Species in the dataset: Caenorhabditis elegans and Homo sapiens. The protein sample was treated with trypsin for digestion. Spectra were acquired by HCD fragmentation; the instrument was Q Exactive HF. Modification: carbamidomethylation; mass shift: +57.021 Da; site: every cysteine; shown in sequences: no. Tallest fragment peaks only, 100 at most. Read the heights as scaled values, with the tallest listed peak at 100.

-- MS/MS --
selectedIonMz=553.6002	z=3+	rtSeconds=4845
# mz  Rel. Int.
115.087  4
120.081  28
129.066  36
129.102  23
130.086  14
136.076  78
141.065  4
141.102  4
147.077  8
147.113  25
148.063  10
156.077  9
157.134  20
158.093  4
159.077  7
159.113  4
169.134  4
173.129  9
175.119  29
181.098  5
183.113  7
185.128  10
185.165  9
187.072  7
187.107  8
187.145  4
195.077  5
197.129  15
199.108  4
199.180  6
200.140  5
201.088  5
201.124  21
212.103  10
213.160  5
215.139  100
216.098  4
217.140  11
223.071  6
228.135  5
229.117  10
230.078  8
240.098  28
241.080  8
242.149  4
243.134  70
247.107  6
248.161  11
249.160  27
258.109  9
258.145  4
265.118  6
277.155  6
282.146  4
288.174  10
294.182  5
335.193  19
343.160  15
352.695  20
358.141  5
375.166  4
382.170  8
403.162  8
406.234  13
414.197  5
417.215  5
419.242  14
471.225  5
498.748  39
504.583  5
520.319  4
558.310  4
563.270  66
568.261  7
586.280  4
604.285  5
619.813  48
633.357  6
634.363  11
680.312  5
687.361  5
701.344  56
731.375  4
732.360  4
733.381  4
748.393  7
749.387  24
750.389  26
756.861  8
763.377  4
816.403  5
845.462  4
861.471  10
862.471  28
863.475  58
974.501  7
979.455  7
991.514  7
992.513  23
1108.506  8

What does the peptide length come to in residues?
Peptide length = 12 residues.

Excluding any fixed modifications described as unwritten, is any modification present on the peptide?
No reportable modification.

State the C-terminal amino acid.
Arginine, symbol R.

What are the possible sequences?
EQYIEYEERPFR - confident

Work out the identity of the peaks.
120.08 is F immonium, 136.08 is Y immonium, 158.09 is y1-NH3, 175.12 is y1, 240.10 is b2-H2O, 241.08 is b2-NH3, 258.11 is b2, 288.17 is y4++, 352.70 is y5++, 403.16 is b3-H2O, 417.22 is y6++, 419.24 is y3, 498.75 is y7++, 558.31 is y4-NH3, 563.27 is y8++, 619.81 is y9++, 687.36 is y5-NH3, 701.34 is y10++, 756.86 is y11-NH3++, 816.40 is y6-NH3, 979.46 is y7-NH3, 1108.51 is y8-NH3

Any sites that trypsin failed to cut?
None were missed.

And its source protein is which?
Uridine and thymidine phosphorylase (upp-1, Q23588, Caenorhabditis elegans), residues 272 to 283.

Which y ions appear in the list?
y1, y3, y4, y5, y6, y7, y8, y9 and y10.

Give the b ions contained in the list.
b2.